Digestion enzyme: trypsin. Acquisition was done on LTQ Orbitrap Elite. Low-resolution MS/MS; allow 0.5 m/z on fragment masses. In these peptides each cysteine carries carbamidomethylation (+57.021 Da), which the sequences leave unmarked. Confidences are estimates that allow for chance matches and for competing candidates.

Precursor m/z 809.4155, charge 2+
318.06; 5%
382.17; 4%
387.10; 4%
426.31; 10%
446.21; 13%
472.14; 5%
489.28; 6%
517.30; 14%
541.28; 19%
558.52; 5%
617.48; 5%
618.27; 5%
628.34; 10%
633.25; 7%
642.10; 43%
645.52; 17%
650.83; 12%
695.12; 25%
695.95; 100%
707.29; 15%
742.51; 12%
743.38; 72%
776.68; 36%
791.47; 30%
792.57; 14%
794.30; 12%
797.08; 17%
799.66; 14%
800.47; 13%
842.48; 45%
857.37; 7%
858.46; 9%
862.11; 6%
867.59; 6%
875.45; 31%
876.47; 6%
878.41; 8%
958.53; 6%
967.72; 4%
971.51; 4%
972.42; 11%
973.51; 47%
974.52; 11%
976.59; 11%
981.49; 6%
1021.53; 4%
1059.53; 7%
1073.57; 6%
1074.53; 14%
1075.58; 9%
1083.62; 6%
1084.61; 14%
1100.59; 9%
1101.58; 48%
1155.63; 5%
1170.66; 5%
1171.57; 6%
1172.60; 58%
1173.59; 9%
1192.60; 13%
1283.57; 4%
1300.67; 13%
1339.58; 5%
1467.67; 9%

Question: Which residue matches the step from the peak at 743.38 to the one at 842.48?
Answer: A difference of 99.10 is observed; it matches valine (V), residue mass 99.07.

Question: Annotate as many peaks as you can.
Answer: 426.31 y3 +FQK[Label:2H(4)] | 541.28 y4 +D | 743.38 y6 +TT | 842.48 y7 +V | 973.51 y8 +M | 1101.58 y9 +Q | 1172.60 y10 +A | 1300.67 y11 +Q | 650.83 y11^2 | 707.29 y12^2 +I | 318.06 b3 +FGI | 446.21 b4 +Q | 517.30 b5 +A | 645.52 b6 +Q | 875.45 b8 +MV | 976.59 b9 +T | 1192.60 b11 +TD | 1339.58 b12 +F | 1467.67 b13 +Q | 1083.62 y9-H2O | 1084.61 y9-NH3 | 1155.63 y10-NH3 | 1283.57 y11-NH3 | 628.34 b6-NH3 | 857.37 b8-H2O | 858.46 b8-NH3 | 958.53 b9-H2O | 1059.53 b10-H2O | 489.28 a5 | 617.48 a6 | 876.47 b8 M+1 | 974.52 y8 M+1 | 1173.59 y10 M+1

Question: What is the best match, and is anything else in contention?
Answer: FGIQAQMVTTDFQK[Label:2H(4)]
Reliability: very strong

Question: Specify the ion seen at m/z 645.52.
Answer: The annotation at m/z 645.52 is b6, which stands for the first 6 residues (FGIQAQ), charge 1+.